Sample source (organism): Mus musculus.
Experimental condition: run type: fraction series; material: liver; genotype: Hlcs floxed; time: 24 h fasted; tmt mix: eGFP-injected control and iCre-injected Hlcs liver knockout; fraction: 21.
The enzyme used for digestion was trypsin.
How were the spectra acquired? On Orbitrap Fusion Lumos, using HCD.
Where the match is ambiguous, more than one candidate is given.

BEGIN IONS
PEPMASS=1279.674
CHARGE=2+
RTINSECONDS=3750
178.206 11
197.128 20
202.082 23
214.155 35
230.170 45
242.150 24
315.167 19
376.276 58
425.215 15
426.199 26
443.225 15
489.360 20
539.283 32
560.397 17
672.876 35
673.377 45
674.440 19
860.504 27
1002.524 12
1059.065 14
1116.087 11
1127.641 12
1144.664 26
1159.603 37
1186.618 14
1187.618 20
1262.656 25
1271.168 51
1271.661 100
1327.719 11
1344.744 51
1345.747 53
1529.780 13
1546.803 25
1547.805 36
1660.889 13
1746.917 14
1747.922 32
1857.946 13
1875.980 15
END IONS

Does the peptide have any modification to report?
Yes. Modification entry: a TMT 6/10/11-plex tag on K21.

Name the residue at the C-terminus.
Lysine (K)

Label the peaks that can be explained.
mz,ion
376.276,y1 +K(tmt)
489.360,y2 +L
560.397,y3 +A
674.440,y4 +N
860.504,y6 +GE
1144.664,y8 +QR
1344.744,y10 +AE
672.876,y10^2
1546.803,y12 +SD
1746.917,y14 +SI
242.150,b2 +QI
443.225,b4 +SN
1127.641,y8-17
1327.719,y10-17
1529.780,y12-17
1857.946,y15-17
425.215,b4-18
426.199,b4-17
539.283,b5-17
214.155,a2
1271.168,p-17^2
202.082,int. SN
315.167,int. ISN
230.170,intact tag
673.377,y10^2 M+1
1271.661,p-17^2 M+1
1345.747,y10 M+1
1547.805,y12 M+1

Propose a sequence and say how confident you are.
QISNLQQSISDAEQRGENALK(tmt) - secure, 99%

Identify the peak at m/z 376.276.
The signal at m/z 376.276 corresponds to y1, namely the last residue (K), charge 1+.

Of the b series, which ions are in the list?
b2 and b4.

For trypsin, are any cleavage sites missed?
Yes: after R15 (1 in all).